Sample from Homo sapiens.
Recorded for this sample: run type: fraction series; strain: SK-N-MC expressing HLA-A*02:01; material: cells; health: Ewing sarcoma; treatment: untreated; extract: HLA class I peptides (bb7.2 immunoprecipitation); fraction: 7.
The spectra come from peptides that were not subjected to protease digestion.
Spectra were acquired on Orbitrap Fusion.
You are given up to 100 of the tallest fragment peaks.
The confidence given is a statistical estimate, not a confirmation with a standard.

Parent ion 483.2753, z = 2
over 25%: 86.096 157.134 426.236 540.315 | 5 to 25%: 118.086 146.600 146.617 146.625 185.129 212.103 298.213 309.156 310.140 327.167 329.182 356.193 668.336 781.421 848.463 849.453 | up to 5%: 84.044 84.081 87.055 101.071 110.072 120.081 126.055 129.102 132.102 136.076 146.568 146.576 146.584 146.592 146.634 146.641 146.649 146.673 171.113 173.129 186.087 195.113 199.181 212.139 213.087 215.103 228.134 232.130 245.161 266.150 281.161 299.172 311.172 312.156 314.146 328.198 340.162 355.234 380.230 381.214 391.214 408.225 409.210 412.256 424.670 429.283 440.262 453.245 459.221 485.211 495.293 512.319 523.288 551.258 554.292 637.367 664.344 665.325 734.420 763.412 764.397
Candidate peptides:
1. AILGGQPPNV 99%
Mods: none; Molecular formula: C43H72N12O13; Theoretical neutral mass: 964.5342 Da; Mass error: +1.9 ppm; Share of listed intensity explained: 73%; Protein match: SR-related and CTD-associated factor 8 (SCAF8, Q9UPN6); Taxon: Homo sapiens; Order not fixed by the main ion series: A1-I2
Ion assignments: 84.044: imm. Q-NH3, 86.096: imm. L/I, 87.055: imm. N, 101.071: imm. Q, 118.086: y1, 157.134: a2, 171.113: internal LG, 185.129: b2, 186.087: internal GQ, 195.113: internal PP, 212.103: internal PN, 215.103: y2-NH3, 228.134: internal LGG, 232.130: y2, 298.213: b3, 309.156: internal PPN, 311.172: y3-H2O, 312.156: y3-NH3, 329.182: y3, 340.162: internal GGQP, 355.234: b4, 356.193: internal LGGQ, 408.225: y4-H2O, 409.210: y4-NH3, 412.256: b5, 426.236: y4, 512.319: a6, 523.288: b6-NH3, 540.315: b6, 554.292: y5, 637.367: b7, 668.336: y7, 734.420: b8, 764.397: y8-NH3, 781.421: y8, 848.463: b9